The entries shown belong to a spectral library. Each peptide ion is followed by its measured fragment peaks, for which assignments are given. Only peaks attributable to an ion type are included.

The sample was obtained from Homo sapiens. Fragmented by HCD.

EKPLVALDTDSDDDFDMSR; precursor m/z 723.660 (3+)
(120.082,22.1) Imm-F
(157.134,12.1) AL-CO internal
(175.072,5.1) DS-CO internal
(175.120,19.7) y1
(183.150,35.9) PL-CO internal
(185.056,12.3) DS-H2O internal
(185.130,12.0) AL internal
(189.088,8.8) DT-CO internal
(199.073,16.5) DT-H2O internal
(203.067,20.5) DS internal
(211.145,65.6) PL internal
(217.083,22.0) DT internal
(229.120,14.5) LD internal
(240.136,65.1) b2-H2O
(245.126,5.4) y2-NH3
(258.146,31.2) b2
(262.153,32.5) y2
(300.157,10.1) ALD internal
(310.214,56.2) PLV internal
(314.100,14.2) DTD-H2O internal
(318.095,5.6) DSD internal
(332.110,5.4) DTD internal
(378.131,9.5) DDF internal
(381.252,38.9) PLVA internal
(393.194,100.0) y3
(450.275,10.9) b4-H2O
(508.222,89.2) y4
(549.346,28.7) b5-H2O
(567.354,14.3) b5
(620.383,24.9) b6-H2O
(638.389,13.8) b6
(655.290,93.1) y5
(733.470,11.7) b7-H2O
(770.318,63.7) y6
(848.484,4.6) b8-H2O
(867.336,4.9) y7-H2O
(885.342,54.2) y7
(1000.369,49.0) y8
(1087.408,46.5) y9
(1184.413,4.5) y10-H2O
(1202.437,22.0) y10
(1303.479,9.7) y11
(1418.495,8.6) y12
How sure: good

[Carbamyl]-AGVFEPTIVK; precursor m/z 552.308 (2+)
(147.113,13.2) y1
(171.112,1.9) PT-CO internal
(172.071,25.2) b2
(181.097,6.8) PT-H2O internal
(187.144,3.2) TI-CO internal
(197.128,7.9) TI-H2O internal
(199.107,7.4) PT internal
(215.139,4.5) TI internal
(243.145,35.3) a3
(246.181,9.1) y2
(249.122,5.2) FE-CO internal
(271.140,21.4) b3
(277.118,10.4) FE internal
(294.181,12.3) PTI-H2O internal
(312.192,11.9) PTI internal
(359.265,4.9) y3
(411.262,9.6) PTIV internal
(473.239,1.6) VFEP internal
(475.215,4.0) FEPT internal
(539.353,3.7) y5-H2O
(557.366,63.3) y5
(668.400,11.2) y6-H2O
(686.410,18.3) y6
(833.476,100.0) y7
(932.541,1.9) y8
(989.567,15.1) y9
How sure: firm